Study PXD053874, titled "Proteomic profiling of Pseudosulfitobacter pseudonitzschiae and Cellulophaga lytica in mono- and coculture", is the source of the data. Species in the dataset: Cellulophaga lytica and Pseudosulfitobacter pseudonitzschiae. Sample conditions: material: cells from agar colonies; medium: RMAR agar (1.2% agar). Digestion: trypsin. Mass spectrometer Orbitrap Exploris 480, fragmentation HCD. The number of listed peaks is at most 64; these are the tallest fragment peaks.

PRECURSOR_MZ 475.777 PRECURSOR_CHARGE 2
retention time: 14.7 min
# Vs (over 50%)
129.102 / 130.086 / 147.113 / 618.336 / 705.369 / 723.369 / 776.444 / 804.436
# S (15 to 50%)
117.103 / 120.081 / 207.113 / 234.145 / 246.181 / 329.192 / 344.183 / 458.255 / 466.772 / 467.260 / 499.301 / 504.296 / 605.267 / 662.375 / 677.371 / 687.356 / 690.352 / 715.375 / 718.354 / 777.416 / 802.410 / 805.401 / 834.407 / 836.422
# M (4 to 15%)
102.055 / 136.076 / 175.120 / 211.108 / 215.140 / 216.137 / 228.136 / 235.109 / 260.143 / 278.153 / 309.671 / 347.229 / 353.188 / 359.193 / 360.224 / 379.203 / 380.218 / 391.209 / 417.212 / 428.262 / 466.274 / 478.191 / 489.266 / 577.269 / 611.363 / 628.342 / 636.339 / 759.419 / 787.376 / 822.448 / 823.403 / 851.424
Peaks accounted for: y1 147.113, y2 246.181, b3 391.209, b4 504.296, b5 618.336, b5^2+ 309.671, b6 705.369, b6^2+ 353.188, b7 804.436, y1-H2O 129.102, y1-NH3 130.086, y7-NH3 777.416, b6-H2O 687.356, b6-H2O^2+ 344.183, a6 677.371, a7 776.444, parent-H2O^2+ 466.772, parent-NH3^2+ 467.260, internal SF-CO 207.113, internal IN 228.136, internal SF 235.109, F immonium 120.081
Hits: {"RSFINSVK": 0.99}
Mods: none; Share of listed intensity explained: 55%; Bond coverage: 5 of 7; Taxon: Cellulophaga lytica; Stretches of unproven order: R1-F3